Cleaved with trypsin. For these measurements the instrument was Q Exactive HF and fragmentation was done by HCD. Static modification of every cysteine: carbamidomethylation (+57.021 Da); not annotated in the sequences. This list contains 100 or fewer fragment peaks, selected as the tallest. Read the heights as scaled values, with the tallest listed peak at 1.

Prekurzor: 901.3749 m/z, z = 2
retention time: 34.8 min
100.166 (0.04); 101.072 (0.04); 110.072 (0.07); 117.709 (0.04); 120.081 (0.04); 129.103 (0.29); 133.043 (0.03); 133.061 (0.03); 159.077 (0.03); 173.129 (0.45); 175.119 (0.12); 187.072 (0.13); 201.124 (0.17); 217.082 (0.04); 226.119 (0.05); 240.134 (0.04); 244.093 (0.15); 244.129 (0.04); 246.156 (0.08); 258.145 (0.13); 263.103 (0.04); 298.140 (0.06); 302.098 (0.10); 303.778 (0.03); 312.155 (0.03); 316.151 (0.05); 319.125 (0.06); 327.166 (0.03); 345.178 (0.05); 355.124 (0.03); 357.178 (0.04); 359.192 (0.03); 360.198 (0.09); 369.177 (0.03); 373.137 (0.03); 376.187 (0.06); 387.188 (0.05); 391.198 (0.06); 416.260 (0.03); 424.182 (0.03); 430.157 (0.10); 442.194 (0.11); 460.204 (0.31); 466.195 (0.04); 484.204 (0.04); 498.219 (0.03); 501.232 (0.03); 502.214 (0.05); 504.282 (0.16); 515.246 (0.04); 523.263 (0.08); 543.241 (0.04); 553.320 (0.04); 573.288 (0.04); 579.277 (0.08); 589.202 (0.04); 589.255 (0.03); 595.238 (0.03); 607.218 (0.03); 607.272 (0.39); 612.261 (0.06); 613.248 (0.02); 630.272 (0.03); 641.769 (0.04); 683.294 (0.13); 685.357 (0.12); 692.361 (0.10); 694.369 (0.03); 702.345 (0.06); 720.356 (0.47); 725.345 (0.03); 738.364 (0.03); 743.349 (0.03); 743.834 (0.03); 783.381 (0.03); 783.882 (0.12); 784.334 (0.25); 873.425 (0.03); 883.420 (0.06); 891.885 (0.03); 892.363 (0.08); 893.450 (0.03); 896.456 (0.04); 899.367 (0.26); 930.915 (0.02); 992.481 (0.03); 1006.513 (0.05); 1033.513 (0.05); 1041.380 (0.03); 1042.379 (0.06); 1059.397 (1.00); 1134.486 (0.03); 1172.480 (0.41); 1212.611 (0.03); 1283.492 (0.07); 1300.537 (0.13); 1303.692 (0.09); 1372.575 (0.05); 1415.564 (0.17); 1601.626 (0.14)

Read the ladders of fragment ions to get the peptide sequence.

Given a precursor m/z of 901.3749 and a charge of 2+, the neutral mass equals 1800.735 Da.

y-ion series, C-terminus onward, starting at 19.018 (water plus a proton):
y1 175.119: +156.101 = R
y2 246.156: +71.037 = A
y3 360.198: +114.042 = N
y4 523.263: +163.065 = Y
y5 683.294: +160.031 = C(+57.02)
y6 784.334: +101.040 = T
y7 899.367: +115.033 = D
y8 1059.397: +160.030 = C(+57.02)
y9 1172.480: +113.083 = L/I
y10 1300.537: +128.057 = Q
y11 1415.564: +115.027 = D
y? 1601.626: +186.062 = a gap that could be W, or A + D, or E + G
Last y ion to MH+: 200.12 = a gap that could be L/I + S, or T + V

b ladder (N-terminus first), start = proton (1.007):
b2 201.124: +200.117 = a gap that could be L/I + S, or T + V
b3 258.145: +57.021 = G
b4 387.188: +129.043 = E
b5 502.214: +115.026 = D
b6 630.272: +128.058 = Q
b7 743.349: +113.077 = L/I

Together the steps give <gap 200.117>GEDQLCDTCYNAR, with each open stretch written as its mass. Mass does not tell L from I, so L stands for either.

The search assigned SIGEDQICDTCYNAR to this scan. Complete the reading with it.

- SI: calculated 200.116, observed 200.117
Whole peptide: calculated 1800.741 Da, measured 1800.735.

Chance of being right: 0.99
Assigned peaks: Q immonium (101.072); C(cam) immonium (133.043); internal GE-CO (159.077); a2 (173.129); y1 (175.119); internal GE (187.072); b2 (201.124); internal DT (217.082); b3-H2O (240.134); internal DQ (244.093); y2 (246.156); b3 (258.145); internal GED (302.098); internal EDQ-H2O (355.124); internal DQI (357.178); a4 (359.192); y3 (360.198); b4-H2O (369.177); internal EDQ (373.137); b4 (387.188); internal GEDQ (430.157); b5-H2O (484.204); b5 (502.214); y4 (523.263); b6-H2O (612.261); b6-NH3 (613.248); b6 (630.272); y10-H2O^2 (641.769); y5 (683.294); b7-H2O (725.345); b7 (743.349); y6 (784.334); precursor-H2O^2 (892.363); y7 (899.367); y8-H2O (1041.380); y8-NH3 (1042.379); y8 (1059.397); y9 (1172.480); y10 (1300.537); y11 (1415.564); y13 (1601.626)